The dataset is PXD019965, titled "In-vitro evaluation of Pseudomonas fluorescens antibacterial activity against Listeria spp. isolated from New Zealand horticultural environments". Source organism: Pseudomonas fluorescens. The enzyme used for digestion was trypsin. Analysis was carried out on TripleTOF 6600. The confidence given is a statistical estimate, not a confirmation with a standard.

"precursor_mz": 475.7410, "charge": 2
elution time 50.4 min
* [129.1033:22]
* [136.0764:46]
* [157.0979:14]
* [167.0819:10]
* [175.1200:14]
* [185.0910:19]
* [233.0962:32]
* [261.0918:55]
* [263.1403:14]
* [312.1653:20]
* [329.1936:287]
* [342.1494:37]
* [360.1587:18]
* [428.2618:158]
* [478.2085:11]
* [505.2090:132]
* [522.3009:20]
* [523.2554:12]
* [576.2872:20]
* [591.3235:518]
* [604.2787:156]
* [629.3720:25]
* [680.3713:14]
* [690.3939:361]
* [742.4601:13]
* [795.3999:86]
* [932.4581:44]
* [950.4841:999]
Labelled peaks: y1+ +R = 175.1200, y3+ +PG = 329.1936, y4+ +V = 428.2618, y5+ +Y = 591.3235, y6+ +V = 690.3939, b2+ +EM = 261.0918, b3+ +V = 360.1587, y3-NH3+ = 312.1653, b3-H2O+ = 342.1494, b4-H2O+ = 505.2090, b5-H2O+ = 604.2787, a2+ = 233.0962, internal-VY = 263.1403, imm(Y) = 136.0764
Candidate: EMVYVPGR
Confidence in the match: very strong
Mods: none
Elemental formula: C42H67N11O12S
Theoretical neutral mass: 949.4691 Da
Cleavages seen: 5 of 7
From protein: Phosphatidylserine decarboxylase proenzyme (psd, A0A3S4RQK0)
Taxon: Pseudomonas fluorescens
Residues the ladder does not order: E1-M2, P6-G7